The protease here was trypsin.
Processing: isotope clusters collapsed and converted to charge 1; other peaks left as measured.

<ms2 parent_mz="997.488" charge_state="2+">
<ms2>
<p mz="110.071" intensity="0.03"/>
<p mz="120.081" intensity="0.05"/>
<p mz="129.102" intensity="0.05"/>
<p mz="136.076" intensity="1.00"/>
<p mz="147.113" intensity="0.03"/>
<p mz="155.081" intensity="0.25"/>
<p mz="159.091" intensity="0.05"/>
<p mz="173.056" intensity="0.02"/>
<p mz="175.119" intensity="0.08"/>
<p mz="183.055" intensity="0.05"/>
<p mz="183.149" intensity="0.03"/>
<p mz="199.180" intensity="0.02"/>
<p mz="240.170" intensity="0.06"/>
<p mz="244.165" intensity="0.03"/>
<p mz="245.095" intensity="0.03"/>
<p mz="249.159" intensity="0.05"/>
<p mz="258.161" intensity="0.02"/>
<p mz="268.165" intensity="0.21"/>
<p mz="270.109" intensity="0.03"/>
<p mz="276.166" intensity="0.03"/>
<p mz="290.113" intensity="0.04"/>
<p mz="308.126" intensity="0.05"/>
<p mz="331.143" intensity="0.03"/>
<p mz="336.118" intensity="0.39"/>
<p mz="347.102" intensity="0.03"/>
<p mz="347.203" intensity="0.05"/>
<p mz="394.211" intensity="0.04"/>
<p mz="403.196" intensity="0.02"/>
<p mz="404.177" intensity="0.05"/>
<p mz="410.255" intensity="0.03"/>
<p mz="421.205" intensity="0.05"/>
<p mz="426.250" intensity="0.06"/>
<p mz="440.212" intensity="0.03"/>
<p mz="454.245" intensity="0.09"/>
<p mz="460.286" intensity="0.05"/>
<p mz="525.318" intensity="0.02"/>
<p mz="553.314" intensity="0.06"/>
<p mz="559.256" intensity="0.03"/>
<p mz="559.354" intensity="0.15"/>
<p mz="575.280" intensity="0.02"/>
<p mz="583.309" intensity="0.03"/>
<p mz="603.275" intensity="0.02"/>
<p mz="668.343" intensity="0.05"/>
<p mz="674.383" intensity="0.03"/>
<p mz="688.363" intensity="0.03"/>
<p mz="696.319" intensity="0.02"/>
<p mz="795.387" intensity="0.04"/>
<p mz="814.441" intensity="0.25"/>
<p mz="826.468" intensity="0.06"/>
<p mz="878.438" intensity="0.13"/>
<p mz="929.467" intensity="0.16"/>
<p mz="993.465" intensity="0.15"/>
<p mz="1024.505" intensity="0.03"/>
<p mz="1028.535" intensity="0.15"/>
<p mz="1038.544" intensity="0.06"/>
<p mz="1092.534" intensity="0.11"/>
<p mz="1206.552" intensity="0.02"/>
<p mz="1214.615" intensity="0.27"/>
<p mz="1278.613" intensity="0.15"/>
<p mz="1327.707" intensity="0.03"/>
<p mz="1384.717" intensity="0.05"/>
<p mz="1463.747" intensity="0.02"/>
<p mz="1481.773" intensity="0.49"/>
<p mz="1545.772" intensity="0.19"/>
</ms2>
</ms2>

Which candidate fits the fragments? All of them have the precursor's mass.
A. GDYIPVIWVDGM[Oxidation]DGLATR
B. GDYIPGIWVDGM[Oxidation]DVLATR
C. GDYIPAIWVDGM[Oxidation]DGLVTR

Result: B, GDYIPGIWVDGM[Oxidation]DVLATR.

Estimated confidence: confident
What each peak is:
- y1 +R, 175.119
- y2 +T, 276.166
- y3 +A, 347.203
- y4 +L, 460.286
- y5 +V, 559.354
- y6 +D, 674.383
- y8 +GM[Oxidation], 878.438
- y9 +D, 993.465
- y10 +V, 1092.534
- y11 +W, 1278.613
- y14 +PGI, 1545.772
- b2 +GD, 173.056
- b3 +Y, 336.118
- b6 +IPG, 603.275
- y8-CH4SO, 814.441
- y9-CH4SO, 929.467
- y10-CH4SO, 1028.535
- y11-CH4SO, 1214.615
- y12-CH4SO, 1327.707
- y13-CH4SO, 1384.717
- y14-CH4SO, 1481.773
- a3, 308.126
- a6, 575.280
- internal PG, 155.081
- internal IPG, 268.165
- internal PGIW, 454.245
- internal PGIWV, 553.314
- internal PGIWVD, 668.343
- Y immonium, 136.076
- W immonium, 159.091